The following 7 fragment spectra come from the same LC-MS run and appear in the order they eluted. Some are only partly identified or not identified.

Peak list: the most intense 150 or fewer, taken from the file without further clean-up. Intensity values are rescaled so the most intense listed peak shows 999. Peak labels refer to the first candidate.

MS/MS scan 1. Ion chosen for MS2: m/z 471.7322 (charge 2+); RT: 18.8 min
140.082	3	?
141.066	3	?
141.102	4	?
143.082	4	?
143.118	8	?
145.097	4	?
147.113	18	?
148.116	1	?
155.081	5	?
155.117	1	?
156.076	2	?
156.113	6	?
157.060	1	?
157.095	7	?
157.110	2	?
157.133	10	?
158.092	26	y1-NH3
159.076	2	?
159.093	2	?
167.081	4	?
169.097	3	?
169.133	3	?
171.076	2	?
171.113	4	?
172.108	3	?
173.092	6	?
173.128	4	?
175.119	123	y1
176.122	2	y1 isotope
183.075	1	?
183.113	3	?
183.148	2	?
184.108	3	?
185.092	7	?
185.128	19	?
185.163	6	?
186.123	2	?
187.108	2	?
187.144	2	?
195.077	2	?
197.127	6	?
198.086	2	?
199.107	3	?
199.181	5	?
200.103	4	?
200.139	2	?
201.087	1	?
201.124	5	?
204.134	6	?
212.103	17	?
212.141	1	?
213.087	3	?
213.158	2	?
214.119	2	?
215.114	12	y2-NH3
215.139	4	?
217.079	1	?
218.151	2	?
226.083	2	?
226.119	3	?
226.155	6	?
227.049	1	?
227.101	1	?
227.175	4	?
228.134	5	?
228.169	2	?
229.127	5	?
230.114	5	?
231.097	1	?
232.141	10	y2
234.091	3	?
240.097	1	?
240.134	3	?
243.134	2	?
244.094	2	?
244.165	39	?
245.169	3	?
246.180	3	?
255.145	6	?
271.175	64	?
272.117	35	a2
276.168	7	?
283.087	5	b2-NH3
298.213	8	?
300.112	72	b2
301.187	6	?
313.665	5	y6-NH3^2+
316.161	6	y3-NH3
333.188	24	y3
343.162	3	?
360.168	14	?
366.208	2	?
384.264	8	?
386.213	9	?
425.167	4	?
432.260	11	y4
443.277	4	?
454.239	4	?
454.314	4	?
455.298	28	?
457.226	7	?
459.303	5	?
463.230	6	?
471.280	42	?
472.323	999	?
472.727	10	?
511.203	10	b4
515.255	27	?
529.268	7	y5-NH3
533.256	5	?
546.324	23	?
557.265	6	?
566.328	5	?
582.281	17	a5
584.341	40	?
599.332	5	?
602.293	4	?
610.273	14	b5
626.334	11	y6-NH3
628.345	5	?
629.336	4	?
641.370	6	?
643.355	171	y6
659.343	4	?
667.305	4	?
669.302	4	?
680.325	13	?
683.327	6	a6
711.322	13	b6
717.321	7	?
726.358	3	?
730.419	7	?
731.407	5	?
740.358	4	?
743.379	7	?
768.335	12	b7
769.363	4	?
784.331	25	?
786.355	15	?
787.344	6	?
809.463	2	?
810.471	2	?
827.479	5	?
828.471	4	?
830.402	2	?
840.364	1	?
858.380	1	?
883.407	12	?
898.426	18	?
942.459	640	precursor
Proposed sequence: C(pyrocam)RPNVTGR [75%] or none of these [25%]

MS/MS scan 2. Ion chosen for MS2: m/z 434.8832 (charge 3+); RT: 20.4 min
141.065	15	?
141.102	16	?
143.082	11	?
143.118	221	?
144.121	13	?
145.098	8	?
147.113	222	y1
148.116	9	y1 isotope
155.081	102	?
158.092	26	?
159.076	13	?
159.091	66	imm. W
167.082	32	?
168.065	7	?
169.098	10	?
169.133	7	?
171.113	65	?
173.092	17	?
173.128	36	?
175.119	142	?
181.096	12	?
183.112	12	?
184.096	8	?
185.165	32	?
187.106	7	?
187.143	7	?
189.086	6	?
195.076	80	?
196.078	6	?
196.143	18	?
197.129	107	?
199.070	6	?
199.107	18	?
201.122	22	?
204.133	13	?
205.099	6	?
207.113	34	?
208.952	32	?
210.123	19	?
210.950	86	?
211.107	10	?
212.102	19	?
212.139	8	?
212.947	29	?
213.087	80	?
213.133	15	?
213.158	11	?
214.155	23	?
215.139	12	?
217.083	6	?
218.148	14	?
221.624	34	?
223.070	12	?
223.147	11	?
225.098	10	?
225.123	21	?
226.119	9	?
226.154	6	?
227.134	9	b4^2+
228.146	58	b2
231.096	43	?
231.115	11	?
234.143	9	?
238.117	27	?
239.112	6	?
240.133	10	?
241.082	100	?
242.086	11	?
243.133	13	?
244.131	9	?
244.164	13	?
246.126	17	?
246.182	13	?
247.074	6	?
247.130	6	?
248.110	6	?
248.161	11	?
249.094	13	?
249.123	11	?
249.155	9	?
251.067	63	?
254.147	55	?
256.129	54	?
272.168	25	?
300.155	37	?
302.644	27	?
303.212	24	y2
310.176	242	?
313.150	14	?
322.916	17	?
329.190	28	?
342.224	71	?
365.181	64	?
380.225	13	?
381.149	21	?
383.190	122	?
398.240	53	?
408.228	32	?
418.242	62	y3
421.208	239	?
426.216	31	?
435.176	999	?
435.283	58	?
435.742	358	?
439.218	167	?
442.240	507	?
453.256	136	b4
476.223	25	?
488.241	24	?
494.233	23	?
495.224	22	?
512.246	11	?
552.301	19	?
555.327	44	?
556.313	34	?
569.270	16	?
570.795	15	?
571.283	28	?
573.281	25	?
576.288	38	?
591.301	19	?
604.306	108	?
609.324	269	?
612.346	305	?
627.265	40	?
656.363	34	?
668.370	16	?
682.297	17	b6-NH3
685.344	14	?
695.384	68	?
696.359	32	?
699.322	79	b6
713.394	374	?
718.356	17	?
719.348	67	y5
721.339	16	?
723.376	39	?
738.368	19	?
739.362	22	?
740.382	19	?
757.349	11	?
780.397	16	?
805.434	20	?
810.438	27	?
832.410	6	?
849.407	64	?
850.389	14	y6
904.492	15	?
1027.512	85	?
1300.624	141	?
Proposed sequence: RAPQMDWN(deam)RK [80%] or none of these [20%]

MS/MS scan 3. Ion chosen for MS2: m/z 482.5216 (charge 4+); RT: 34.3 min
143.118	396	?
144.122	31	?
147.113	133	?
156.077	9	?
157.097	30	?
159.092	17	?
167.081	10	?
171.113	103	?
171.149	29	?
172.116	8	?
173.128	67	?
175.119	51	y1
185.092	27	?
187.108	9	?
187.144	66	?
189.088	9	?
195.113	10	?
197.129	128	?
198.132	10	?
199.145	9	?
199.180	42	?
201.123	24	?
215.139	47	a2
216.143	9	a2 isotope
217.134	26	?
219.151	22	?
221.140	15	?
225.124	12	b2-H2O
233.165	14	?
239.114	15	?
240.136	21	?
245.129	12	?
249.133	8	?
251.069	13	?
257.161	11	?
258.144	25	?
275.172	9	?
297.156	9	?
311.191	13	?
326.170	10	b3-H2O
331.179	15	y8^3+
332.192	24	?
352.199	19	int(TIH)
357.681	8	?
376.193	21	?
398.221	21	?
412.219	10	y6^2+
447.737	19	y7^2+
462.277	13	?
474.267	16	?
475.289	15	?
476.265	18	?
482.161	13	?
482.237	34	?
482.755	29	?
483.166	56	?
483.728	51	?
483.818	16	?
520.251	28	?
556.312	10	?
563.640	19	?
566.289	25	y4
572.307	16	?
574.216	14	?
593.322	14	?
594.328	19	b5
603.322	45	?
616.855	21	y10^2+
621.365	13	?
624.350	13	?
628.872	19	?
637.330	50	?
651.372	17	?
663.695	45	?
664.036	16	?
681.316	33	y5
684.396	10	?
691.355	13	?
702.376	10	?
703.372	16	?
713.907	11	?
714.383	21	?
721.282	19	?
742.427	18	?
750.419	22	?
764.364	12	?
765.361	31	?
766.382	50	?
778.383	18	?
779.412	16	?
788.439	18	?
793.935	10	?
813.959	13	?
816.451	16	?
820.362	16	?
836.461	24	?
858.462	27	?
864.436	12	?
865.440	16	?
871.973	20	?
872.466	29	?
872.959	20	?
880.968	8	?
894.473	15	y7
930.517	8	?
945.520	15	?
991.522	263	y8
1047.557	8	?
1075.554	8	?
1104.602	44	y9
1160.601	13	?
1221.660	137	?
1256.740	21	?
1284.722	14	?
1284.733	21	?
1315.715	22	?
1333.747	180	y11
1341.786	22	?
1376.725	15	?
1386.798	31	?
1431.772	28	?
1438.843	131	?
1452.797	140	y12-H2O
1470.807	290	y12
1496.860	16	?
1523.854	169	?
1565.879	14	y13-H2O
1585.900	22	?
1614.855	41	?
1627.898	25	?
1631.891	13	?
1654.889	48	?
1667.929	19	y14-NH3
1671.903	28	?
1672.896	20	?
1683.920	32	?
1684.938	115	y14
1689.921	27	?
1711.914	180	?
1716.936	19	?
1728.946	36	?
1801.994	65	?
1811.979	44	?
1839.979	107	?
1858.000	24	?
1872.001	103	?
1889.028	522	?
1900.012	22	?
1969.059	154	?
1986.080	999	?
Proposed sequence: EITIHTKLPAK(me)DVYER [85%] or none of these [15%]
Molecular formula: C87H143N23O26 | Mass error: -0.1 ppm | Matched intensity: 19% | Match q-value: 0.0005 | Protein: Podocalyxin (PODXL, O00592)

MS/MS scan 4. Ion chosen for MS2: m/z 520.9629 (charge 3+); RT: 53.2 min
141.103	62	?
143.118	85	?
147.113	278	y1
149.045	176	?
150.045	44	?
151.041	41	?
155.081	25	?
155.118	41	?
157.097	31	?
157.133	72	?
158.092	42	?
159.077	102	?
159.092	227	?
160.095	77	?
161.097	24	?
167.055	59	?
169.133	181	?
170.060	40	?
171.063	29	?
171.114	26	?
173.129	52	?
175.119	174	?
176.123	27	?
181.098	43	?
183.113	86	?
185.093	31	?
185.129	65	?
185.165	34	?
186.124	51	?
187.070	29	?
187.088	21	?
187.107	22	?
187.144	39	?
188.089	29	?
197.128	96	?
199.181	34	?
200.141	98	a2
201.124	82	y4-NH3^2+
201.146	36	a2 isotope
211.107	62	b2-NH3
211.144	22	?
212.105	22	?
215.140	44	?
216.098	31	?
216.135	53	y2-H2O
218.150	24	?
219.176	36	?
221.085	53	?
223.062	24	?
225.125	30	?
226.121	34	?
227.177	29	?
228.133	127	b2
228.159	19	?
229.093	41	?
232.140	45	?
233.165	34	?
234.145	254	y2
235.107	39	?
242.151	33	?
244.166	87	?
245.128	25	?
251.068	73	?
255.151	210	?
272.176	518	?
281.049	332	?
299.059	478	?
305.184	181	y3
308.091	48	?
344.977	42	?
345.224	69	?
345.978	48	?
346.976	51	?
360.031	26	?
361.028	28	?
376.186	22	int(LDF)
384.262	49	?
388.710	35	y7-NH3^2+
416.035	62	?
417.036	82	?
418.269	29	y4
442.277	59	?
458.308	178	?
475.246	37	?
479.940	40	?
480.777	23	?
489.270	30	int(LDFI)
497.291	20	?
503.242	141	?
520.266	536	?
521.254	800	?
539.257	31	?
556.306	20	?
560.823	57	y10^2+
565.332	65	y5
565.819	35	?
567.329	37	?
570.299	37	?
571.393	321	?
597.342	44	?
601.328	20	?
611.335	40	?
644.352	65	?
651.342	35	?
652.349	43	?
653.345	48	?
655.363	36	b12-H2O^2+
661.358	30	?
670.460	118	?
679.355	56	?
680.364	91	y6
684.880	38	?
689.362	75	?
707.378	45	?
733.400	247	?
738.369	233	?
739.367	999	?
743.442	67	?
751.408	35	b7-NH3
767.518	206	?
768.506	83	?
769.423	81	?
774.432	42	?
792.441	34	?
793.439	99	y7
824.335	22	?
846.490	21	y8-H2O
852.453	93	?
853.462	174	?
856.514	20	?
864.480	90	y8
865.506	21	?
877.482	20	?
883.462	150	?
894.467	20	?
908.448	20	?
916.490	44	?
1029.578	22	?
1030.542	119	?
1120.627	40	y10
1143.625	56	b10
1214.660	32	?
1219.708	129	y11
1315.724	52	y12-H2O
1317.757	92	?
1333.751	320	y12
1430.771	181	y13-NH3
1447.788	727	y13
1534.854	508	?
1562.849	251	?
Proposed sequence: INNVNK(me)ALDFIASK [90%]
Molecular formula: C70H117N19O21 | Mass error: -0.2 ppm | Matched intensity: 22% | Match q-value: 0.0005 | Protein: Alpha-actinin-4 (ACTN4, O43707)

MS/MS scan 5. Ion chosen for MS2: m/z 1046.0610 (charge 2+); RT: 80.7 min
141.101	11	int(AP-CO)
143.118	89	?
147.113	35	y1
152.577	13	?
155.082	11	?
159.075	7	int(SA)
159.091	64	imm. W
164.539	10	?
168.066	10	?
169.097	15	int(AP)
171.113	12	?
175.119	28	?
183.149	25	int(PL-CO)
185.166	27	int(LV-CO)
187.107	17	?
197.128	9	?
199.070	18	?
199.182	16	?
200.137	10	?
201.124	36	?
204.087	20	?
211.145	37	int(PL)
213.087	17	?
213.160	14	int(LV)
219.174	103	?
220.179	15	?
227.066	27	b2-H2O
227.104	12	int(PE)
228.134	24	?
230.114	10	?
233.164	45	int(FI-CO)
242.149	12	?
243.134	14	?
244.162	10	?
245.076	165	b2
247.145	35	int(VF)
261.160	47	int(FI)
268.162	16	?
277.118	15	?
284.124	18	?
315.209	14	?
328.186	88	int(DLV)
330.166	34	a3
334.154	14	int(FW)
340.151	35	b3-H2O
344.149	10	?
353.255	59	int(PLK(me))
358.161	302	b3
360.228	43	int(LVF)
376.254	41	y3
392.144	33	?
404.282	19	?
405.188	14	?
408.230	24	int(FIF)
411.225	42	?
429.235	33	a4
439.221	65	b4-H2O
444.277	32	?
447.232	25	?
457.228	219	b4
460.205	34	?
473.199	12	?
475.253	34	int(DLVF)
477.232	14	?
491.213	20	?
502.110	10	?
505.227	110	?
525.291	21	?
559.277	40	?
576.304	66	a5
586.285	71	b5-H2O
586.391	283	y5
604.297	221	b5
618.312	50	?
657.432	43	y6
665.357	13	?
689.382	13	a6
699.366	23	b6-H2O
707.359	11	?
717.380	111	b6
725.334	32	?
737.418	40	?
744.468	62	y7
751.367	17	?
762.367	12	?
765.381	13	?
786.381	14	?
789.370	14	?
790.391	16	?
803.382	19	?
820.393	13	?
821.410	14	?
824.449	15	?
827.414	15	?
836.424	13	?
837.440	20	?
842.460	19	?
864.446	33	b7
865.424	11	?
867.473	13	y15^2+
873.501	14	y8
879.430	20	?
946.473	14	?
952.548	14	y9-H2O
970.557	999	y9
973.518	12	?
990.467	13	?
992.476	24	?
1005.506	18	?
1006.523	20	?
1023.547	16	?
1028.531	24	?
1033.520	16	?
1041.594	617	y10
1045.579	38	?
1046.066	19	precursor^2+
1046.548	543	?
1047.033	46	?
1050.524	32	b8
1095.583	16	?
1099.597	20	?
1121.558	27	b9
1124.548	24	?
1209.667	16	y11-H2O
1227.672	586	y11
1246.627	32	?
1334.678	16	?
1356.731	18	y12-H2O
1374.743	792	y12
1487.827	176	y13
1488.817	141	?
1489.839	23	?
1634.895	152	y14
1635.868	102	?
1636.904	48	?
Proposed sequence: EDLVFIFWAPESAPLK(me)SK [80%] or EDLVFIFWAPESAPLKSK(me) [10%]

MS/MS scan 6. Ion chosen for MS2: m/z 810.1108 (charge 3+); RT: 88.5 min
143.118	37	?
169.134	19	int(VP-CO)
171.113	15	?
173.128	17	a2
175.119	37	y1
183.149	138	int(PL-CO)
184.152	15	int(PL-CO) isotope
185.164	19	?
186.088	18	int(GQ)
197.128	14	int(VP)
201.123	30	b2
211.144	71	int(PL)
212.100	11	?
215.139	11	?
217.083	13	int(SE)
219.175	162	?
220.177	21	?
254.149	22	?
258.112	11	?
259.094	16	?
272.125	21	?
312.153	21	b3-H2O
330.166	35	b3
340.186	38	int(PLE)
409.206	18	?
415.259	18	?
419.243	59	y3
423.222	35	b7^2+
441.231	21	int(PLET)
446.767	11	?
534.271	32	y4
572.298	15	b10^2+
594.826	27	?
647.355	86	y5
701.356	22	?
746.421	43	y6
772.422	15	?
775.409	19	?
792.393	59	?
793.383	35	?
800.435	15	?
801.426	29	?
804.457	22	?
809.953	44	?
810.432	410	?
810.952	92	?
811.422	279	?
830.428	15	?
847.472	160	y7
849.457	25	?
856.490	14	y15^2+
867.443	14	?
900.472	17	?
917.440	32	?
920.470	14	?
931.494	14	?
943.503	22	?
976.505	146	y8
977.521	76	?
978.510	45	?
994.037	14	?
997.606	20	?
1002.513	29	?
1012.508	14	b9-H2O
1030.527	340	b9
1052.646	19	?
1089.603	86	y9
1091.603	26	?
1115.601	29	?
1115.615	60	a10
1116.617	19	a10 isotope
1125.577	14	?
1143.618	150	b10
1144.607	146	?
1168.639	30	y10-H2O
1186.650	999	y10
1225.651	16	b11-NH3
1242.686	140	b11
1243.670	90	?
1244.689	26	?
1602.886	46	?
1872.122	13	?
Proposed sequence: LSEIME(me)KGQLVPLETVLDMLR [55%] or LSEIMEK(me)GQLVPLETVLDMLR [30%] or none of these [15%]
Protein: Adenylate kinase isoenzyme 1 (AK1, P00568)

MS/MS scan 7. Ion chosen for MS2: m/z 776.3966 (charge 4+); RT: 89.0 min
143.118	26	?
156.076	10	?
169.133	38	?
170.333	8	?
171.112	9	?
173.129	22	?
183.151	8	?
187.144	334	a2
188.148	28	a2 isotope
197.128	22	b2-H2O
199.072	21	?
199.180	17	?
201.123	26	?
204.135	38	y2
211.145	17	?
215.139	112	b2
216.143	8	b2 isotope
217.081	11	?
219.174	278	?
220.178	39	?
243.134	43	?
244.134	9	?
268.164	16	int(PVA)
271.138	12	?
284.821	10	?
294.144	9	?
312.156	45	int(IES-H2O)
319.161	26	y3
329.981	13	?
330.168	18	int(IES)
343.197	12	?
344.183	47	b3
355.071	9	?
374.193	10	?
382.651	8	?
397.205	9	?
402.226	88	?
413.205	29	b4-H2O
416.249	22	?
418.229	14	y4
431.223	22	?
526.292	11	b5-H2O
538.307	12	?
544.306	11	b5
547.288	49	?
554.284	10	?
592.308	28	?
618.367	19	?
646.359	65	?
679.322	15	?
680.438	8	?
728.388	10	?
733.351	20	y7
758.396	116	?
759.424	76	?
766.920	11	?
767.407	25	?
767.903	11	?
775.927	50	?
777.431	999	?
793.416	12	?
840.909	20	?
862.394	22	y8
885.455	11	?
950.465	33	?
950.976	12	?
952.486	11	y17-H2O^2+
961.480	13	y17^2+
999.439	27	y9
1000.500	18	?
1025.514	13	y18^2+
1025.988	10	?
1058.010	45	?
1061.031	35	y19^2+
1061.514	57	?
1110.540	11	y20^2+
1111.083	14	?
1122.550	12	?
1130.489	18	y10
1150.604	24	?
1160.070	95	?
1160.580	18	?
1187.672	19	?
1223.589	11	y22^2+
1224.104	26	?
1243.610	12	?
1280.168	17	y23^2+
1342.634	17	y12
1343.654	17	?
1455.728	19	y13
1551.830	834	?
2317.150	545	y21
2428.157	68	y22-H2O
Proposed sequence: TIESILEPVAQQ(deam)ISHLVIMHEEGEVDGK [70%] or TIESILEPVAQ(deam)QISHLVIMHEEGEVDGK [15%] or none of these [15%]
Protein: Vinculin (VCL, P18206)

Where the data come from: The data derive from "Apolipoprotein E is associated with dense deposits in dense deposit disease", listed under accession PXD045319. The sample was prepared from Homo sapiens. FFPE kidney sections; glomeruli laser-microdissected, heat-extracted in Tris/zwittergent, reduced (TCEP), alkylated, trypsin/LysC digested; nanoLC C18 80-min gradient, DDA on Orbitrap Exploris 480 or Q Exactive HF. Sample conditions: material: laser-microdissected glomeruli (FFPE kidney biopsy); clinical group: C3 glomerulonephritis. Protease for the digest: trypsin.